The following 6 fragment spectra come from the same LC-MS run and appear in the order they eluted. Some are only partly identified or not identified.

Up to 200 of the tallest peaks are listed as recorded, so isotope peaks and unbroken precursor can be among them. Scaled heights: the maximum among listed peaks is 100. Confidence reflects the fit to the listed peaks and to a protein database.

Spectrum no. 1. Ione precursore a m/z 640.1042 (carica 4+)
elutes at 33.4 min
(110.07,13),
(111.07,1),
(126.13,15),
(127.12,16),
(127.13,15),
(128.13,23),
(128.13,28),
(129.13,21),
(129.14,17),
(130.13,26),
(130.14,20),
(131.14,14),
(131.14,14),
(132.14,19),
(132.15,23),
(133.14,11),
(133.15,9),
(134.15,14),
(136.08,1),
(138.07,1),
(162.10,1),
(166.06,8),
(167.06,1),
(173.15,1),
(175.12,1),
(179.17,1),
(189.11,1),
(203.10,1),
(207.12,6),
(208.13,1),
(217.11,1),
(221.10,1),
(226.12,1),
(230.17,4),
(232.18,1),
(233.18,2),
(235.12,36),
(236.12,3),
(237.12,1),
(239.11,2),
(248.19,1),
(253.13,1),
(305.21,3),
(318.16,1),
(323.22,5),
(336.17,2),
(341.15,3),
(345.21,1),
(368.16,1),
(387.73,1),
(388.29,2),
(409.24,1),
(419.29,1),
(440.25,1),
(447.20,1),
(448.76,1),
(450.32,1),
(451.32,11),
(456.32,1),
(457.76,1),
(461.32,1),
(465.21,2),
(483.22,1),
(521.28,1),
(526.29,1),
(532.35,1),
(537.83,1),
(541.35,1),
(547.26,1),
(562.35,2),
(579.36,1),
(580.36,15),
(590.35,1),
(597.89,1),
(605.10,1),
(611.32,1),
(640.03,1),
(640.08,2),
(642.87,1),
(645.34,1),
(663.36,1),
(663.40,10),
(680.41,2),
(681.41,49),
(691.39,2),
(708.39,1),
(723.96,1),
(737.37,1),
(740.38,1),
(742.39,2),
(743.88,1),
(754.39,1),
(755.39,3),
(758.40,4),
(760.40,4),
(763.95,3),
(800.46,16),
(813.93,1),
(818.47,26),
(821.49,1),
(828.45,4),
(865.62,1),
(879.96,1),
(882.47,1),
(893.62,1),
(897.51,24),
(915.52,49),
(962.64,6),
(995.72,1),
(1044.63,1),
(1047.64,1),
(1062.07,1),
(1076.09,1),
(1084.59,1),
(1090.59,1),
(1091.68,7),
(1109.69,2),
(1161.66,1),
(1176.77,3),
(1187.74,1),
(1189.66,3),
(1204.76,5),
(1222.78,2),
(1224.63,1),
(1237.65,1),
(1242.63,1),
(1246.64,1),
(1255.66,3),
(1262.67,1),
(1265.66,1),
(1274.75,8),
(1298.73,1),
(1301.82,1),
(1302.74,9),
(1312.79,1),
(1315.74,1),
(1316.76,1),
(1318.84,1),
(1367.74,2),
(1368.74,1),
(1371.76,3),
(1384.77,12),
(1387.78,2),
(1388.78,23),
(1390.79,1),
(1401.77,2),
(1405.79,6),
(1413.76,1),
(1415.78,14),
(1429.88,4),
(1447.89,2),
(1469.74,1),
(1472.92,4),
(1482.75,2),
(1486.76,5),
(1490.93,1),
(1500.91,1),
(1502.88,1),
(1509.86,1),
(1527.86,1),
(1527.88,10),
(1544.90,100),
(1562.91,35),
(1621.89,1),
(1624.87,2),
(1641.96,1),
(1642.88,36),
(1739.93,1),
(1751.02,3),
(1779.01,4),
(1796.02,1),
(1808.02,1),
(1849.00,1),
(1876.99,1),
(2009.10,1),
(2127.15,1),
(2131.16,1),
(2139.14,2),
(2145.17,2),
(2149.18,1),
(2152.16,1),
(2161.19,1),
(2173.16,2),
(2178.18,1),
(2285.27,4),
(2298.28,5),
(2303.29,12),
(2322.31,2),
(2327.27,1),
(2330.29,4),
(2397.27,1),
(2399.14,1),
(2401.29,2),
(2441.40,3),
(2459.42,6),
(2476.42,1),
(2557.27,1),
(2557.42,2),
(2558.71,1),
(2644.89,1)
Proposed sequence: (+304.21)-RK(+304.21)S(+79.97)ELPQDPHTEK(+304.21) 0.95
Modifications: a TMTpro tag on the N-terminus, a TMTpro tag on K2, phosphorylation on S3 and a TMTpro tag on K13; Elemental formula: C90[13C]21H185N24[15N]6O35P; Calculated monoisotopic mass: 2556.3883 Da; Precursor error: -0.2 ppm; Share of listed intensity explained: 73%; Stretches of unproven order: S3-E4, P6-Q7
Fragment matches:
* 110.07 = immonium H
* 111.07 = immonium H 13C
* 126.13 = reporter
* 127.12 = reporter
* 127.13 = reporter
* 128.13 = reporter
* 128.13 = reporter
* 129.13 = reporter
* 129.14 = reporter
* 130.13 = reporter
* 130.14 = reporter
* 131.14 = reporter
* 131.14 = reporter
* 132.14 = reporter
* 132.15 = reporter
* 133.14 = reporter
* 133.15 = reporter
* 134.15 = reporter
* 207.12 = int PH-28
* 208.13 = int PH-28 13C
* 221.10 = int HT-18
* 226.12 = int PQ
* 235.12 = int PH
* 236.12 = int PH 13C
* 237.12 = int PH 13C2
* 239.11 = int HT
* 305.21 = intact tag
* 318.16 = int PHT-18
* 336.17 = int PHT
* 341.15 = int PQD
* 368.16 = int HTE
* 451.32 = y1
* 461.32 = b1
* 465.21 = int PHTE
* 562.35 = y2-18
* 580.36 = y2
* 642.87 = b5-18(2+)
* 663.40 = y3-18
* 681.41 = y3
* 691.39 = b6-18(2+)
* 740.38 = y10-18(2+)
* 800.46 = y4-18
* 818.47 = y4
* 865.62 = a2
* 893.62 = b2
* 897.51 = y5-18
* 915.52 = y5
* 962.64 = b3-98
* 1091.68 = b4-98
* 1161.66 = a4
* 1189.66 = b4
* 1204.76 = b5-98
* 1237.65 = y8-18
* 1255.66 = y8
* 1274.75 = a5
* 1301.82 = b6-98
* 1302.74 = b5
* 1429.88 = b7-98
* 1527.86 = b7
* 1544.90 = b8-98
* 1624.87 = b8-18
* 1641.96 = b9-98
* 1642.88 = b8
* 1739.93 = b9
* 1779.01 = b10-98
* 1849.00 = a10
* 1876.99 = b10
* 2009.10 = b12-98

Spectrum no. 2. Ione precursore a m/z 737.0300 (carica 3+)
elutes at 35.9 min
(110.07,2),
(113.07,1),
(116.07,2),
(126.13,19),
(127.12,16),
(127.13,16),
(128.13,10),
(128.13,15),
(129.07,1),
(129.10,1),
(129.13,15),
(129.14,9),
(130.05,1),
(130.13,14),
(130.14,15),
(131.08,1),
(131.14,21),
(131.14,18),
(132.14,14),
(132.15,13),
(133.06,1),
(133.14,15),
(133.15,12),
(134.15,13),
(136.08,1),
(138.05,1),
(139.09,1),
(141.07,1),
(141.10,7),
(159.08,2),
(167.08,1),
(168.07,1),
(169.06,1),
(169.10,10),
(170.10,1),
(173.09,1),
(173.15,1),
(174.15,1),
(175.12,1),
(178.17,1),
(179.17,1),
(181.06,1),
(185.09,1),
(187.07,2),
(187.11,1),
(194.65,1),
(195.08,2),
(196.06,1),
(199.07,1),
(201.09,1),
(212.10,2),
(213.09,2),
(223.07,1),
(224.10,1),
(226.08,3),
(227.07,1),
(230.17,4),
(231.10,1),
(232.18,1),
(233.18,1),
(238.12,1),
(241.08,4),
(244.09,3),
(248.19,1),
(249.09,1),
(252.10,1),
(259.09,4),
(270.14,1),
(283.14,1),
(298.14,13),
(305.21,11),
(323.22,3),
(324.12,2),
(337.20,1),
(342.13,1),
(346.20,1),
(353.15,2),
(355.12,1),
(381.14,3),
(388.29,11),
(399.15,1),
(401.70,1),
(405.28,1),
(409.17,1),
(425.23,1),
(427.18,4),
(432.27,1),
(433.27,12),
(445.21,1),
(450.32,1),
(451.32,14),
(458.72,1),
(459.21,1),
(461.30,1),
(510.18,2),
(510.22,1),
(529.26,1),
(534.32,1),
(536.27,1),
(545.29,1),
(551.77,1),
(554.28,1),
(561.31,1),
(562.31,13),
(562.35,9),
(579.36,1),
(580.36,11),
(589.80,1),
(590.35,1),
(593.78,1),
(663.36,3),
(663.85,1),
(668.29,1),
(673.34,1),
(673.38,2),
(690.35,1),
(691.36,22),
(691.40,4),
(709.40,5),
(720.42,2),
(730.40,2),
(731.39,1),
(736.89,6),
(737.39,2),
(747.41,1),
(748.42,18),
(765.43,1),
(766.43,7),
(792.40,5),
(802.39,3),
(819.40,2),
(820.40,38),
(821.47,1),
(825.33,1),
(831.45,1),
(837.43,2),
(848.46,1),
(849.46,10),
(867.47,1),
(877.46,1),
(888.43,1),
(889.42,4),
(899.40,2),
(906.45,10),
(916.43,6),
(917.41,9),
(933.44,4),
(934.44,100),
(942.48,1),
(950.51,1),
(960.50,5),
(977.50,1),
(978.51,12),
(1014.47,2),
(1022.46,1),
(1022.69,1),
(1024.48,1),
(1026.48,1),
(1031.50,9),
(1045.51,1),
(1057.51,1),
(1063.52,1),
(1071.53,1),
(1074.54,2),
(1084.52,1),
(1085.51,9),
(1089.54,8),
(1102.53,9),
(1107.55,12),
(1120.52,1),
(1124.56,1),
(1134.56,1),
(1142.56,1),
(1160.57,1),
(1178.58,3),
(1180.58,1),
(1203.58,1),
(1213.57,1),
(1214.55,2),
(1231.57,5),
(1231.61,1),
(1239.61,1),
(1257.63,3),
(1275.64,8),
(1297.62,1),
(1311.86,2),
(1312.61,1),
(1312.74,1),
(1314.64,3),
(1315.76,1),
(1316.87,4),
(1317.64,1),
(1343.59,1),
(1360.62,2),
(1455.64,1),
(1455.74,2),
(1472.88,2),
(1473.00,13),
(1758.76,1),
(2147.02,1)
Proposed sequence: unidentified

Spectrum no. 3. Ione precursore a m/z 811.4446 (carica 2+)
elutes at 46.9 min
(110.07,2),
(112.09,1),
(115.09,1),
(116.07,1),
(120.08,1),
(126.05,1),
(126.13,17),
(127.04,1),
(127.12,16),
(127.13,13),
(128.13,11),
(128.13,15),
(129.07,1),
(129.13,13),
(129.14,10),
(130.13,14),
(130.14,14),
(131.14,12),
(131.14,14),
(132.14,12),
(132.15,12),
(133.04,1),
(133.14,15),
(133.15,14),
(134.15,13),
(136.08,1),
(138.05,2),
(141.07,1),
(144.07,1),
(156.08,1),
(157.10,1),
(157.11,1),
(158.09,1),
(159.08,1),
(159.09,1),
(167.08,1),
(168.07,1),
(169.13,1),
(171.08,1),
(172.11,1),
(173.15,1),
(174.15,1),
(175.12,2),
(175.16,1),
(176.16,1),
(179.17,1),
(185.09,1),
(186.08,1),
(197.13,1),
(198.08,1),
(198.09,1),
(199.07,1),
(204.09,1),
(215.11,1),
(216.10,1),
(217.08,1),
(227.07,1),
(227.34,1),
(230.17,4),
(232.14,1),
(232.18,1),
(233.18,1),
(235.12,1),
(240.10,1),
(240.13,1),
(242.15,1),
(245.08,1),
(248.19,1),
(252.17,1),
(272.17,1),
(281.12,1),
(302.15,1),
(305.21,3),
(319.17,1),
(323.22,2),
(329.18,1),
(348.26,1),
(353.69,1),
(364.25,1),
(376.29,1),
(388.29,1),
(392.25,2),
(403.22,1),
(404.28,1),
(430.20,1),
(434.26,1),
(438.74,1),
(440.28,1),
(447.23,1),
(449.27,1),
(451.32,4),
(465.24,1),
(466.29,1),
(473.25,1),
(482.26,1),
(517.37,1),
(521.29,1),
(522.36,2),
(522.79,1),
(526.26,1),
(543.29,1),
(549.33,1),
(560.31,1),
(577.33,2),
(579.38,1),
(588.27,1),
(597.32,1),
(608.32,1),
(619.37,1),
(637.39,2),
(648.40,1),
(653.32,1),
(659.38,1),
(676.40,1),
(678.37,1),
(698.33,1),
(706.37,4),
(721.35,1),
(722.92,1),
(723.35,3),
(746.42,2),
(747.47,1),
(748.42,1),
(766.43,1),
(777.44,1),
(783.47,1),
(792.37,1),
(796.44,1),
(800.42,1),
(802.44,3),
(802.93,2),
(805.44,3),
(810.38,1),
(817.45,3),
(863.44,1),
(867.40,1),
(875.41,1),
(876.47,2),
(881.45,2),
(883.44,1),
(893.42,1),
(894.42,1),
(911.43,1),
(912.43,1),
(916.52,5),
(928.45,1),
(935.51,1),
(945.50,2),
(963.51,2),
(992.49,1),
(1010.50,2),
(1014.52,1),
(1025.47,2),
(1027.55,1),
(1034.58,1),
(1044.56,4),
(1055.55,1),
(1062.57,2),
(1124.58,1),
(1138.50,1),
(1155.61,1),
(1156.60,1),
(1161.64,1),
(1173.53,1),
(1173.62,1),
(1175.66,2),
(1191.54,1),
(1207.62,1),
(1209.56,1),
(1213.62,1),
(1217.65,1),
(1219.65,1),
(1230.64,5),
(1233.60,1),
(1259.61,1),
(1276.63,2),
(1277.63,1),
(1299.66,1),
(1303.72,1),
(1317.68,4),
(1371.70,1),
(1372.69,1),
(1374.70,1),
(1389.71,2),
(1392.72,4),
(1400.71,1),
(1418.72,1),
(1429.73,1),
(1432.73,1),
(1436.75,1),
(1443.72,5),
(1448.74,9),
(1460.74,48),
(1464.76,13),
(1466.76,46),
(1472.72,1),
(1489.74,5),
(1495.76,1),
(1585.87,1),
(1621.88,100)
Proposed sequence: (+304.21)-SGQEVASVIQSGR 0.90
Modifications: a TMTpro tag on the N-terminus; Elemental formula: C61[13C]7H117N19[15N]2O24; Calculated monoisotopic mass: 1620.8756 Da; Precursor error: -0.6 ppm; Share of listed intensity explained: 63%; Protein: Transmembrane and coiled-coil domain family 1 (Tmcc1, D3ZH14); Stretches of unproven order: none
Fragment matches:
* 112.09 = immonium R-17
* 126.13 = reporter
* 127.12 = reporter
* 127.13 = reporter
* 128.13 = reporter
* 128.13 = reporter
* 129.13 = reporter
* 129.14 = reporter
* 130.13 = reporter
* 130.14 = reporter
* 131.14 = reporter
* 131.14 = reporter
* 132.14 = reporter
* 132.15 = reporter
* 133.14 = reporter
* 133.15 = reporter
* 134.15 = reporter
* 157.11 = y1-18
* 158.09 = y1-17
* 175.12 = y1
* 215.11 = y2-17
* 232.14 = y2
* 302.15 = y3-17
* 305.21 = intact tag
* 319.17 = y3
* 364.25 = a1
* 392.25 = b1
* 430.20 = y4-17
* 447.23 = y4
* 449.27 = b2
* 543.29 = y5-17
* 549.33 = a3
* 560.31 = y5
* 577.33 = b3
* 659.38 = y6
* 678.37 = a4
* 706.37 = b4
* 746.42 = y7
* 777.44 = a5
* 800.42 = y8-17
* 802.44 = prec-18(2+)
* 805.44 = b5
* 817.45 = y8
* 876.47 = b6
* 916.52 = y9
* 935.51 = a7
* 945.50 = b7-18
* 963.51 = b7
* 1027.55 = y10-18
* 1034.58 = a8
* 1044.56 = b8-18
* 1062.57 = b8
* 1155.61 = y11-18
* 1156.60 = y11-17
* 1173.62 = y11
* 1175.66 = b9
* 1213.62 = y12-17
* 1230.64 = y12
* 1303.72 = b10
* 1621.88 = prec

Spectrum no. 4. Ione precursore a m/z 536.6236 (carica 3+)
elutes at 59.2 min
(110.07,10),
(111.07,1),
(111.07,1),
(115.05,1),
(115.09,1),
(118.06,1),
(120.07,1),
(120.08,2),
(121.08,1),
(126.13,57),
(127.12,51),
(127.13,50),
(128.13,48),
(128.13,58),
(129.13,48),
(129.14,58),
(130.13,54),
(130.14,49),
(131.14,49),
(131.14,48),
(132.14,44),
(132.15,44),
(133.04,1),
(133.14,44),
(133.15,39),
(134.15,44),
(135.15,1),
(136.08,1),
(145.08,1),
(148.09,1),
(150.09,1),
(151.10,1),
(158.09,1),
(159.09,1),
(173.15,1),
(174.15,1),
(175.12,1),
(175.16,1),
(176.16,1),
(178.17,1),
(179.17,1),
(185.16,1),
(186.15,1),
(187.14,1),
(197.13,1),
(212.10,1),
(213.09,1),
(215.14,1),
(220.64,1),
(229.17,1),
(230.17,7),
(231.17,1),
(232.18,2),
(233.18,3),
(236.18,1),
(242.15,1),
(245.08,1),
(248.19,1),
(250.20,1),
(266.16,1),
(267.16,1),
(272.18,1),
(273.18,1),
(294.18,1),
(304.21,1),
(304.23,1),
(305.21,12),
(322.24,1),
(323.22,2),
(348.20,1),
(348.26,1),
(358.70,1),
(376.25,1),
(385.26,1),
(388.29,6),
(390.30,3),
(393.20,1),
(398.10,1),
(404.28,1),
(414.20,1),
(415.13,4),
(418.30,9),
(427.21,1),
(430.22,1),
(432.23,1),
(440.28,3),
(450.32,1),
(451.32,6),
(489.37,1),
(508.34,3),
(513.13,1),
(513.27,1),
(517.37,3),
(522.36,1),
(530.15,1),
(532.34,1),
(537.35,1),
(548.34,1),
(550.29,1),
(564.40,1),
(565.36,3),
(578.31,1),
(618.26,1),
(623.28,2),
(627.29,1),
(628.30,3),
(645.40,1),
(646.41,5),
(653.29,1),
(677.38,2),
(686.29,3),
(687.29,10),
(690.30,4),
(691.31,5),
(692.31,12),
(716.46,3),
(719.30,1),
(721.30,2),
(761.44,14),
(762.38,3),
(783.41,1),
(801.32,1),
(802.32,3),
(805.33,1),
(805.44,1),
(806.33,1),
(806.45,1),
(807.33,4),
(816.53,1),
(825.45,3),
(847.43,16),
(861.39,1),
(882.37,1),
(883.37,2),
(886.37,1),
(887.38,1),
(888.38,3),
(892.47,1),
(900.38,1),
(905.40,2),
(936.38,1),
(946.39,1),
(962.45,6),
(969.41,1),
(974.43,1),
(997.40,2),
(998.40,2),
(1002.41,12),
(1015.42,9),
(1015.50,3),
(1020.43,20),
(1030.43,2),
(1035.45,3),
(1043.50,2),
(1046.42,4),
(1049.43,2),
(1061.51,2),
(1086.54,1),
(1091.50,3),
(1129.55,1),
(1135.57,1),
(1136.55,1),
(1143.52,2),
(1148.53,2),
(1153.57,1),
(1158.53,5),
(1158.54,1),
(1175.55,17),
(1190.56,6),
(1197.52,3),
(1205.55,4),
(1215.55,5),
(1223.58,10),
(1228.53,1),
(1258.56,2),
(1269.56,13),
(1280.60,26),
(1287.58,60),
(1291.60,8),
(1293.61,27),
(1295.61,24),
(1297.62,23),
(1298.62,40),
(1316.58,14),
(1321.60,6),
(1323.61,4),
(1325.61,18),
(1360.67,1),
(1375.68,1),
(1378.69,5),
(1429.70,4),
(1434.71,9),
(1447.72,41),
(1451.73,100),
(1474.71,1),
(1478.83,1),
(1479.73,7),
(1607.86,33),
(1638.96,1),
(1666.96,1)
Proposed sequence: (+304.21)-LVEDMENK(+304.21), carrying a sodium ion in place of a proton (+21.982 Da) at an undetermined site 0.40; or anything else 0.60
Fragment matches:
* 126.13 = reporter
* 127.12 = reporter
* 127.13 = reporter
* 128.13 = reporter
* 128.13 = reporter
* 129.13 = reporter
* 129.14 = reporter
* 130.13 = reporter
* 130.14 = reporter
* 131.14 = reporter
* 131.14 = reporter
* 132.14 = reporter
* 132.15 = reporter
* 133.14 = reporter
* 133.15 = reporter
* 134.15 = reporter
* 135.15 = reporter
* 305.21 = intact tag
* 358.70 = y3(2+)
* 390.30 = a1
* 418.30 = b1
* 451.32 = y1
* 489.37 = a2
* 517.37 = b2
* 548.34 = y2-17
* 565.36 = y2
* 646.41 = b3
* 761.44 = b4
* 847.43 = y4
* 892.47 = b5
* 962.45 = y5
* 1015.50 = a6
* 1043.50 = b6
* 1091.50 = y6
* 1190.56 = y7
* 1607.86 = prec

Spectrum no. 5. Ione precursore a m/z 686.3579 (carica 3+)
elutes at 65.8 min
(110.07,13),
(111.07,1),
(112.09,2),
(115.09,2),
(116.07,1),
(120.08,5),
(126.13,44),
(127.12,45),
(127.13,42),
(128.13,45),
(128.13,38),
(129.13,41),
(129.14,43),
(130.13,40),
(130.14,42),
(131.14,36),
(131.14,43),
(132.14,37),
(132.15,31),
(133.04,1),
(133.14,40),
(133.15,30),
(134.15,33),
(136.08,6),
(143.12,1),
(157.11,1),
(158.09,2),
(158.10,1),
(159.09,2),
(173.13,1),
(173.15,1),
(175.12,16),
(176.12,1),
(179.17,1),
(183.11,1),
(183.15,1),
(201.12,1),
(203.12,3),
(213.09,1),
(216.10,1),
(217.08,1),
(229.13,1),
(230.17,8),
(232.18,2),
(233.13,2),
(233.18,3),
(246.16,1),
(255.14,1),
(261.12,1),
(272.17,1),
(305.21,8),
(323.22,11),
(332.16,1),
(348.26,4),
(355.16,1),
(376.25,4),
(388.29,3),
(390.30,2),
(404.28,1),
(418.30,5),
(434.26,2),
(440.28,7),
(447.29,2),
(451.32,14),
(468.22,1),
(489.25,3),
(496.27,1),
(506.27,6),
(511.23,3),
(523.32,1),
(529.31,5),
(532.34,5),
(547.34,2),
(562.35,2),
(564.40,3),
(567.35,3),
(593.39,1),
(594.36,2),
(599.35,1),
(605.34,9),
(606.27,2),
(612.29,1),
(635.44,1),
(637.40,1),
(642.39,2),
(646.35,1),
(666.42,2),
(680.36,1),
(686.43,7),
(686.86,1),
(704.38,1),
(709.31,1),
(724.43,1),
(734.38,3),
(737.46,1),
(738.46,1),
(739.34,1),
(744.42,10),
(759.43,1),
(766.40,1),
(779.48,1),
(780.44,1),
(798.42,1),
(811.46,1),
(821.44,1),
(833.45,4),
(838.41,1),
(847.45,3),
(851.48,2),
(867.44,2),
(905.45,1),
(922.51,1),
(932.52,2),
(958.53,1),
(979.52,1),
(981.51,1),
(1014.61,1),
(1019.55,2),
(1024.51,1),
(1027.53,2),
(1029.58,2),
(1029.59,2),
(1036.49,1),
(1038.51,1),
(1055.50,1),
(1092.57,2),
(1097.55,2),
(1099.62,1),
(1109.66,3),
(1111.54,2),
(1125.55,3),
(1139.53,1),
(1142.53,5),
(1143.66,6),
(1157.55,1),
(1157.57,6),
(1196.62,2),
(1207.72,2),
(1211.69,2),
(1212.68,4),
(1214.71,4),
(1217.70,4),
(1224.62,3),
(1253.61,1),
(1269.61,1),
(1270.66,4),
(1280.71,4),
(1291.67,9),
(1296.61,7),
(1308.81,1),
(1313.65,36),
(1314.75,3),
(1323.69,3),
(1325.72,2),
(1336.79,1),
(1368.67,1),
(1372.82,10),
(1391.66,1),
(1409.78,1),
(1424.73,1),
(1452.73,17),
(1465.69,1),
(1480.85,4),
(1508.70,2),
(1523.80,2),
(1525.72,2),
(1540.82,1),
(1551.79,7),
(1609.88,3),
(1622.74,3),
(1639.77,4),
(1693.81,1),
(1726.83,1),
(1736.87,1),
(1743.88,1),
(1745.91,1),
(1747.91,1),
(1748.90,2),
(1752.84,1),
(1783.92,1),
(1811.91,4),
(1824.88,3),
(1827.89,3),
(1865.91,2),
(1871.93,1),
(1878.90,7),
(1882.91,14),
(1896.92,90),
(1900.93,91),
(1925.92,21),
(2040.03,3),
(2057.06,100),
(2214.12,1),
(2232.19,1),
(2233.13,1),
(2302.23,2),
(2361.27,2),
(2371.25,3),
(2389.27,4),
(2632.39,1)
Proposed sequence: (+304.21)-INPDGSQSVVEVPYAR and a sodium ion in place of a proton (+21.982 Da), position not fixed by the fragments 0.90
Protein: Canopy FGF signaling regulator 2 (Cnpy2, F7F9V5)
Fragment matches:
* 112.09 = immonium R-17
* 126.13 = reporter
* 127.12 = reporter
* 127.13 = reporter
* 128.13 = reporter
* 128.13 = reporter
* 129.13 = reporter
* 129.14 = reporter
* 130.13 = reporter
* 130.14 = reporter
* 131.14 = reporter
* 131.14 = reporter
* 132.14 = reporter
* 132.15 = reporter
* 133.14 = reporter
* 133.15 = reporter
* 134.15 = reporter
* 136.08 = immonium Y
* 157.11 = y1-18
* 158.09 = y1-17
* 175.12 = y1
* 176.12 = y1 13C
* 229.13 = y2-17
* 246.16 = y2
* 305.21 = intact tag
* 390.30 = a1
* 418.30 = b1
* 489.25 = y4-17
* 506.27 = y4
* 532.34 = b2
* 605.34 = y5
* 680.36 = prec-18(3+)
* 734.38 = y6
* 766.40 = b4
* 833.45 = y7
* 932.52 = y8
* 1019.55 = y9
* 1038.51 = b7
* 1097.55 = a8
* 1125.55 = b8
* 1196.62 = a9
* 1224.62 = b9
* 1291.67 = y12
* 1323.69 = b10
* 1424.73 = a11
* 1452.73 = b11
* 1508.70 = y14-17
* 1523.80 = a12
* 1525.72 = y14
* 1551.79 = b12
* 1622.74 = y15-17
* 1639.77 = y15
* 1783.92 = a14
* 1811.91 = b14
* 1865.91 = b15-17
* 2057.06 = prec

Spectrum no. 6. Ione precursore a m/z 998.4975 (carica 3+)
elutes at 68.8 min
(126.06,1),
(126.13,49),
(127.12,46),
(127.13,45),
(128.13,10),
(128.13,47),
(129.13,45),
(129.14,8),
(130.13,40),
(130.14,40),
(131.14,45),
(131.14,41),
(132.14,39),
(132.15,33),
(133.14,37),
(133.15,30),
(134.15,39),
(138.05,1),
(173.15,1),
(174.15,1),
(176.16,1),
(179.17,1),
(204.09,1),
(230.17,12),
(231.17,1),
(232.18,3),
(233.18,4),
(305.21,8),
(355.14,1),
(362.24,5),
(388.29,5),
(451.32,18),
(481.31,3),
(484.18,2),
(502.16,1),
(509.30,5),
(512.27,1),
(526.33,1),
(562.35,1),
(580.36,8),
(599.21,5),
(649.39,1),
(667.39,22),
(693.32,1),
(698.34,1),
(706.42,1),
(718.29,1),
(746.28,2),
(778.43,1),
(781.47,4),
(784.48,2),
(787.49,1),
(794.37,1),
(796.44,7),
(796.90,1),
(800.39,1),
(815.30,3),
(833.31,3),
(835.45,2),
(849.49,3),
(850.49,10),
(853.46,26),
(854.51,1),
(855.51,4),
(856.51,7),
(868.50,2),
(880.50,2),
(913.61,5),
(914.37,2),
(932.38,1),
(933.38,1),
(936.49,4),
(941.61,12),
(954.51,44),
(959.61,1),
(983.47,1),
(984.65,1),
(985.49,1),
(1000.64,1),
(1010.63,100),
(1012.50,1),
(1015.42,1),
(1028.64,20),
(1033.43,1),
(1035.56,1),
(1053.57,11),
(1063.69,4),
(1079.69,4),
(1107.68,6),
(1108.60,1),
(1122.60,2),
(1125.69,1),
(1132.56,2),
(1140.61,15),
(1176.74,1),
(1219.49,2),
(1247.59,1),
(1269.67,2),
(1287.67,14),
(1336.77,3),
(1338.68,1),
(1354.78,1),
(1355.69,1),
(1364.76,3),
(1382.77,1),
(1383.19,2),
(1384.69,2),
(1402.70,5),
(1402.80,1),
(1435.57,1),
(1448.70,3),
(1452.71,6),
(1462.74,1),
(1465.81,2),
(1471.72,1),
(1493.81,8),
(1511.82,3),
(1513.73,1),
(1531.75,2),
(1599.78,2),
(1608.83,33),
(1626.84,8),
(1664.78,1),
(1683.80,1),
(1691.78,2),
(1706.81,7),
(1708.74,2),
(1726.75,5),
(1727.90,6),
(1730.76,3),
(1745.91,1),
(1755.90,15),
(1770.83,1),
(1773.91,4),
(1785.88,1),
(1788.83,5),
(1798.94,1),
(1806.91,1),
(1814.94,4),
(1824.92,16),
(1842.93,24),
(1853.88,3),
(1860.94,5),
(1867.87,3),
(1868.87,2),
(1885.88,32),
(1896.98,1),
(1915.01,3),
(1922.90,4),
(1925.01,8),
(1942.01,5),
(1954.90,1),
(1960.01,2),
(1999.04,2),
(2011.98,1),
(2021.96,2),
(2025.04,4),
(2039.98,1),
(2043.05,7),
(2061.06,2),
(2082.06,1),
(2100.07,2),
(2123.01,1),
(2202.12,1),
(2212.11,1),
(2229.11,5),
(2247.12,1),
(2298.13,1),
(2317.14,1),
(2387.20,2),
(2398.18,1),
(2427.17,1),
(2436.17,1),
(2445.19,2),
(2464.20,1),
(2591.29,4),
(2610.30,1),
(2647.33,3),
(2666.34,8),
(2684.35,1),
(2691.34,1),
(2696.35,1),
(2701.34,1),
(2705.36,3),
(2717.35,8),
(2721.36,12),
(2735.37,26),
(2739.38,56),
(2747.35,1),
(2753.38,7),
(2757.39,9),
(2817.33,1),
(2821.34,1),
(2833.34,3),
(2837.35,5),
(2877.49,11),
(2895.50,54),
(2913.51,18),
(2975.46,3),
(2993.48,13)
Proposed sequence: (+304.21)-GFK(+304.21)S(+79.97)PPC(+57.02)EDFSVTGESEK(+304.21) 0.98
Modifications: a TMTpro tag on the N-terminus, a TMTpro tag on K3, phosphorylation on S4, carbamidomethylation on C7 and a TMTpro tag on K18; Elemental formula: C110[13C]21H205N24[15N]6O44PS; Calculated monoisotopic mass: 2992.4711 Da; Precursor error: -0.1 ppm; Share of listed intensity explained: 70%; Stretches of unproven order: none
Fragment matches:
* 126.13 = reporter
* 127.12 = reporter
* 127.13 = reporter
* 128.13 = reporter
* 128.13 = reporter
* 129.13 = reporter
* 129.14 = reporter
* 130.13 = reporter
* 130.14 = reporter
* 131.14 = reporter
* 131.14 = reporter
* 132.14 = reporter
* 132.15 = reporter
* 133.14 = reporter
* 133.15 = reporter
* 134.15 = reporter
* 305.21 = intact tag
* 355.14 = int PPC(+57.02)
* 362.24 = b1
* 451.32 = y1
* 481.31 = a2
* 484.18 = int PPC(+57.02)E
* 502.16 = int PC(+57.02)ED
* 509.30 = b2
* 562.35 = y2-18
* 580.36 = y2
* 599.21 = int PPC(+57.02)ED
* 649.39 = y3-18
* 667.39 = y3
* 746.28 = int PPC(+57.02)EDF
* 778.43 = y4-18
* 796.44 = y4
* 835.45 = y5-18
* 853.46 = y5
* 913.61 = a3
* 936.49 = y6-18
* 941.61 = b3
* 954.51 = y6
* 1010.63 = b4-98
* 1035.56 = y7-18
* 1053.57 = y7
* 1107.68 = b5-98
* 1108.60 = b4
* 1122.60 = y8-18
* 1140.61 = y8
* 1269.67 = y9-18
* 1287.67 = y9
* 1364.76 = b7-98
* 1384.69 = y10-18
* 1402.70 = y10
* 1462.74 = b7
* 1493.81 = b8-98
* 1513.73 = y11-18
* 1531.75 = y11
* 1608.83 = b9-98
* 1691.78 = y12
* 1706.81 = b9
* 1755.90 = b10-98
* 1770.83 = y13-18
* 1788.83 = y13
* 1842.93 = b11-98
* 1853.88 = b10
* 1867.87 = y14-18
* 1868.87 = y14-18 13C
* 1885.88 = y14
* 1922.90 = b11-18
* 1942.01 = b12-98
* 1954.90 = y15-98
* 2011.98 = a12
* 2021.96 = b12-18
* 2039.98 = b12
* 2043.05 = b13-98
* 2100.07 = b14-98
* 2123.01 = b13-18
* 2229.11 = b15-98
* 2387.20 = y16-98
* 2445.19 = b17-98
* 2993.48 = prec

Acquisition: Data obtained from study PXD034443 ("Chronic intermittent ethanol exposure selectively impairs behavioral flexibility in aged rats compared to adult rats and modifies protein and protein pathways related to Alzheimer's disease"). The sample originates from Rattus norvegicus. Experimental condition: material: hippocampus; time: young adult (8 weeks old at start); tmt mix: ethanol gavage and water gavage rats; fraction: 21. The proteins were cleaved with trypsin. Source instrument: Q Exactive HF.